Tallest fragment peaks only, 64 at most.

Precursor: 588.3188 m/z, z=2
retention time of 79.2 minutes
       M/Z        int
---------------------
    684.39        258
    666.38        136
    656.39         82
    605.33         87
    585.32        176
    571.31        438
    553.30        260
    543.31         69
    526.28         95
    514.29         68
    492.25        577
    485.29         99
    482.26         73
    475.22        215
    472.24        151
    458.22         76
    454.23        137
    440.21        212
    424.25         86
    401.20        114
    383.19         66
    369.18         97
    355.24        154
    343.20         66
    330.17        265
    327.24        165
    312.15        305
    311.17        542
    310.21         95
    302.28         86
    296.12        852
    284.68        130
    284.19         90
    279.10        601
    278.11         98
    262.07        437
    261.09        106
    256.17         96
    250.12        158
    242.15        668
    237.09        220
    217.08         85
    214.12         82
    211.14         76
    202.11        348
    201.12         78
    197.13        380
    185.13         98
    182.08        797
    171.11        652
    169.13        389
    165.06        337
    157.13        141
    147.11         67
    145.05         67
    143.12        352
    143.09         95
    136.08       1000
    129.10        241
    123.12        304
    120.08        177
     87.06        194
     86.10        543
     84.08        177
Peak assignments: 86.10: imm. L/I; 87.06: imm. N; 136.08: imm. Y; 143.12: a2; 157.13: int AL-CO; 169.13: int PV-CO; 171.11: b2; 182.08: y1; 185.13: int AL; 197.13: int PV; 201.12: int LS; 211.14: int LP; 214.12: int VN; 217.08: int SE; 242.15: b3; 256.17: int AAL; 278.11: y2-H2O; 279.10: y2-NH3; 296.12: y2; 310.21: int LPV; 311.17: int PVN; 312.15: int LSE-H2O; 327.24: a4; 330.17: int LSE; 343.20: int AALS; 355.24: b4; 401.20: int ALSE; 424.25: b5-H2O; 475.22: y4-NH3; 492.25: y4; 543.31: a6; 553.30: b6-H2O; 571.31: b6; 605.33: y5; 656.39: a7; 666.38: b7-H2O; 684.39: b7
Candidates, best first:
  VAALSELPVNY [99%]
Modifications: none; Molecular formula: C54H86N12O17; Matched intensity: 72%; Bonds covered: 7 of 10; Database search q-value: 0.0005; Observed mass: 1174.623 Da; Residues whose order the peaks leave open: V1-A2, S5-E6, P8-V9

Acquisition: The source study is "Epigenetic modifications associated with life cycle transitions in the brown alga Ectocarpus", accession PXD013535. organism=Ectocarpus siliculosus. The sample: strain: Ec32; material: histones from isolated nuclei; extract: acid-extracted histones, SDS-PAGE gel band, protease digest. The proteins underwent trypsin digestion. For these measurements the instrument was Q Exactive HF-X and fragmentation was done by HCD.